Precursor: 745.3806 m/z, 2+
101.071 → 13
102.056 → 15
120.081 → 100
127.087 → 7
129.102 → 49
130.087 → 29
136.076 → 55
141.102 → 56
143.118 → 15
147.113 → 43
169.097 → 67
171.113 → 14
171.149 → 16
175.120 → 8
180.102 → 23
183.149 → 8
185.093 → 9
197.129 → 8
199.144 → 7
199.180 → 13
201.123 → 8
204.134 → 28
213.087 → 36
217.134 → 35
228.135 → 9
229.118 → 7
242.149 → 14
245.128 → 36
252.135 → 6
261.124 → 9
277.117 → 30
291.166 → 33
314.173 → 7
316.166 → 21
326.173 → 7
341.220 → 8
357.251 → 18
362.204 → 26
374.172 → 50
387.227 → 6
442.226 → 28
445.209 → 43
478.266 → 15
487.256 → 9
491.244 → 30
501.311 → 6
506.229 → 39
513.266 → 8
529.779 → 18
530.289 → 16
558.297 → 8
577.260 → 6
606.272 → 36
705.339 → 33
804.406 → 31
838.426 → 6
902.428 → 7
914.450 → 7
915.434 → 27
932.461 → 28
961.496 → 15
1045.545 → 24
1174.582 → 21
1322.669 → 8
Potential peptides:
1) APFEIQVVDEASGK 99%
Mods: none
Molecular formula: C66H104N16O23
Monoisotopic mass: 1488.7460 Da
Precursor error: +0.4 ppm
Cleavages seen: 12 of 13
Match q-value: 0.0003
Protein match: ABC transporter domain-containing protein (PHATRDRAFT_27838, B7G0T6)
Fragment ions: y1 at 147.113 | y2 at 204.134 | y3 at 291.166 | y4 at 362.204 | y5 at 491.244 | y6 at 606.272 | y7 at 705.339 | y8 at 804.406 | y9 at 932.461 | y10 at 1045.545 | y11 at 1174.582 | b2 at 169.097 | b3 at 316.166 | b4 at 445.209 | b5 at 558.297 | y1-H2O at 129.102 | y1-NH3 at 130.087 | y9-H2O at 914.450 | y9-NH3 at 915.434 | a2 at 141.102 | internal VV-CO at 171.149 | internal VV at 199.144 | internal PF-CO at 217.134 | internal QV at 228.135 | internal IQ at 242.149 | internal PF at 245.128 | internal FE at 277.117 | internal VVD at 314.173 | internal IQV at 341.220 | internal PFE at 374.172 | internal QVVD at 442.226 | internal PFEI at 487.256 | immonium Q at 101.071 | immonium E at 102.056 | immonium F at 120.081

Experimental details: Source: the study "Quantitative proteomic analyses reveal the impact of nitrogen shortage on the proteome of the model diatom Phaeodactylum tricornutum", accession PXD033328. The sample under study is from Phaeodactylum tricornutum. Sample details: strain: Pt1 CCMP2561; material: cells; time: 7 days. The protein sample was treated with trypsin for digestion. Note that the data were acquired on Q Exactive HF with HCD fragmentation.